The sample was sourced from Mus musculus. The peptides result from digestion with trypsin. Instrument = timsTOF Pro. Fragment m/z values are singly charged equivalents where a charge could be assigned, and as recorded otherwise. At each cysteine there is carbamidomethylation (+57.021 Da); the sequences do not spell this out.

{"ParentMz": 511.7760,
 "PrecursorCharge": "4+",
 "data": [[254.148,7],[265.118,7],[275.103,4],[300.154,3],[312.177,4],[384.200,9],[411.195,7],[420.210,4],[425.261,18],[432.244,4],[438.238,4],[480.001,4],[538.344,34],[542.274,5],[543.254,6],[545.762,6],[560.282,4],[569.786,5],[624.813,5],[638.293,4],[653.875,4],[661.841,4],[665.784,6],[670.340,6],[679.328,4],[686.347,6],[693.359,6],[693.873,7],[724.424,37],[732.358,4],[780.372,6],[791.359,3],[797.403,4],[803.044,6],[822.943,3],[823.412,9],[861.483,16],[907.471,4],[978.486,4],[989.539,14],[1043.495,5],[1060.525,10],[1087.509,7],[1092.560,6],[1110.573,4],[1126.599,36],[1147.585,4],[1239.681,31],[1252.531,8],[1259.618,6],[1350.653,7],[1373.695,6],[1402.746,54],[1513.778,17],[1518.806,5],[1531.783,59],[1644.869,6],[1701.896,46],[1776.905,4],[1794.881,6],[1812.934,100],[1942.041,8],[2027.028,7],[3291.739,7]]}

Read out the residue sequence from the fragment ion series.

A neutral mass of 2043.075 Da follows from the precursor at m/z 511.7760 with charge 4+.

Stepping through the y ions from the C-terminus, beginning from water plus a proton (19.018):
y2 312.177: +293.159 = a gap that fits H + R (order open)
y3 425.261: +113.084 = L/I
y4 538.344: +113.083 = L/I
y5 724.424: +186.080 = W
y6 861.483: +137.059 = H
y7 989.539: +128.056 = Q
y8 1126.599: +137.060 = H
y9 1239.681: +113.082 = L/I
y10 1402.746: +163.065 = Y
y11 1531.783: +129.037 = E
y12 1644.869: +113.086 = L/I
y13 1701.896: +57.027 = G
From the final y ion to the full peptide (MH+): 342.19 = a gap that fits R + W (order open)

These steps get as far as (342.19 Da)GLEYLHQHWLL(293.159 Da), leaving the gaps open. L = Leu or Ile.

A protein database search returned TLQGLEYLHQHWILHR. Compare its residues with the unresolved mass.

Gap 342.19 -> TLQ (342.190)
Gap 293.159 -> HR (293.160)
Total: 2043.080 Da calculated, 2043.075 Da from the precursor.

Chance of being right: 0.99
Fragment annotation: 300.15 internal-GLE, 312.18 y2, 425.26 y3, 538.34 y4, 542.27 internal-YLHQ, 543.25 internal-EYLH, 693.36 y10-NH3++, 724.42 y5, 822.94 y12++, 861.48 y6, 989.54 y7, 1126.60 y8, 1239.68 y9, 1402.75 y10, 1513.78 y11-H2O, 1531.78 y11, 1644.87 y12, 1701.90 y13, 1812.93 y14-NH3